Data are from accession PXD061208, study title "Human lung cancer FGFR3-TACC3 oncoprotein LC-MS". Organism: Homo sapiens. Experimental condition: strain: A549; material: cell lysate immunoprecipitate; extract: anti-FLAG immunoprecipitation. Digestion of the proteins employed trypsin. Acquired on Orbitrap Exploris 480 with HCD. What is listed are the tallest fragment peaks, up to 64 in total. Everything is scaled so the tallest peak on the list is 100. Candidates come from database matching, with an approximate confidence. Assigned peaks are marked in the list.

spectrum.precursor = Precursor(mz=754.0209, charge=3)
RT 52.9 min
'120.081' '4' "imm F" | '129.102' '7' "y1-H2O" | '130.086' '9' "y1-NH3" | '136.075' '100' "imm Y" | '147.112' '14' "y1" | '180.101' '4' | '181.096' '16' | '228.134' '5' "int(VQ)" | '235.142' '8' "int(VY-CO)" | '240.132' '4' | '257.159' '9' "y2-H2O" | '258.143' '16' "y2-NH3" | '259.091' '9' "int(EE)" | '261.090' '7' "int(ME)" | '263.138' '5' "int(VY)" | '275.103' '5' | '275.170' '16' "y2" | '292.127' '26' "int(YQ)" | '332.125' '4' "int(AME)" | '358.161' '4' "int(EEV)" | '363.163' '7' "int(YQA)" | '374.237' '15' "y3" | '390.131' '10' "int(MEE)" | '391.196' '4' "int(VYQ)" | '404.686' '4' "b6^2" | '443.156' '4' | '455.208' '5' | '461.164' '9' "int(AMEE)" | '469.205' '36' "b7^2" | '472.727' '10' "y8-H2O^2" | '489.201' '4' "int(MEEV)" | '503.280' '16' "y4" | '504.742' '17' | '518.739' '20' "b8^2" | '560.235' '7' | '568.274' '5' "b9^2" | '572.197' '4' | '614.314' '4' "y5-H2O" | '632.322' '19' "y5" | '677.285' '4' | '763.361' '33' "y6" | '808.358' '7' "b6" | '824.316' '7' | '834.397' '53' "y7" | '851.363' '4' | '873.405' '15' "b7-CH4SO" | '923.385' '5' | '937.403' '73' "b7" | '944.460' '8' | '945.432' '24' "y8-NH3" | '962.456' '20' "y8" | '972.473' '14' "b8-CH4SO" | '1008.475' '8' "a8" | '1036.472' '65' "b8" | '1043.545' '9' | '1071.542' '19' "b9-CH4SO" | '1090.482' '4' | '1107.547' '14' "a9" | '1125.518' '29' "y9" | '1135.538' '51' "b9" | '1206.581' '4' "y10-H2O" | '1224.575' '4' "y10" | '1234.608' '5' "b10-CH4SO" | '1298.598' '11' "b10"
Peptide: IM[Oxidation]DRFEEVVYQAMEEVQK [0.99]
Formula: C98H154N24O33S2 | Calculated monoisotopic mass: 2259.0552 Da | Precursor error: -6.3 ppm | Bond coverage: 12 of 17 | Taxon: Homo sapiens | Precursor neutral mass: 2259.041 Da